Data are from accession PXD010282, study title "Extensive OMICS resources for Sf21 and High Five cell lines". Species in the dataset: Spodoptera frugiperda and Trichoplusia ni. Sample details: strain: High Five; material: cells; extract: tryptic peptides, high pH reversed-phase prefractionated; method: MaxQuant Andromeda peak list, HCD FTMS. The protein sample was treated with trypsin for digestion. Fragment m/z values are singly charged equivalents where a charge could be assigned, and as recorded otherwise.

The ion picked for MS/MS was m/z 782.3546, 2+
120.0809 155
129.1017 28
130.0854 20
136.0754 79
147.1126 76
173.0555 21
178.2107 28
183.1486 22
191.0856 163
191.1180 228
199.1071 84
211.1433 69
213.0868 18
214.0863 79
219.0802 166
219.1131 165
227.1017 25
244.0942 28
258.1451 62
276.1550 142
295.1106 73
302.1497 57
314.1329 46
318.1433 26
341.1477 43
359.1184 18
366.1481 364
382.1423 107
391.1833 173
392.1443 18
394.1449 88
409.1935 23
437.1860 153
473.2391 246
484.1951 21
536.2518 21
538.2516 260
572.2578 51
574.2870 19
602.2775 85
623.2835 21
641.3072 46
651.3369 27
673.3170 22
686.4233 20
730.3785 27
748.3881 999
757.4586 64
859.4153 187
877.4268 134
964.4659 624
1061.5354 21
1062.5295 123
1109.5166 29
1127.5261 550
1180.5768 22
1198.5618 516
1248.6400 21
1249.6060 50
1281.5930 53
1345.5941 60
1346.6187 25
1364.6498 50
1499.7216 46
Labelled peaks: 147.1126: y1 +K | 276.1550: y2 +E | 391.1833: y3 +D | 538.2516: y4 +F | 651.3369: y5 +L | 748.3881: y6 +P | 877.4268: y7 +E | 964.4659: y8 +S | 1127.5261: y9 +Y | 1198.5618: y10 +A | 1345.5941: y11 +M(ox) | 219.1131: b2 +AF | 366.1481: b3 +M(ox) | 437.1860: b4 +A | 129.1017: y1-H2O | 130.0854: y1-NH3 | 258.1451: y2-H2O | 730.3785: y6-H2O | 859.4153: y7-H2O | 1109.5166: y9-H2O | 1281.5930: y11-CH4SO | 302.1497: b3-CH4SO | 536.2518: b5-CH4SO | 623.2835: b6-CH4SO | 191.1180: a2 | 409.1935: a4 | 183.1486: internal PL-CO | 191.0856: internal M(ox)A-CO | 199.1071: internal EP-CO | 211.1433: internal PL | 219.0802: internal M(ox)A | 227.1017: internal EP | 295.1106: internal FM(ox) | 314.1329: internal SEP | 382.1423: internal M(ox)AY | 392.1443: internal FDE | 473.2391: internal PLFD | 120.0809: Imm-F | 136.0754: Imm-Y
Best hit: AFM(ox)AYSEPLFDEK
Assignment confidence: secure
Lower-ranked matches: none close
Modifications: oxidation on M3
Formula: C72H102N14O23S
Monoisotopic mass: 1562.6963 Da
Precursor mass error: -1.1 ppm
Intensity explained: 86%
Bonds covered: 11 of 12
Measured neutral mass: 1562.695 Da
Residues the ladder does not order: A1-F2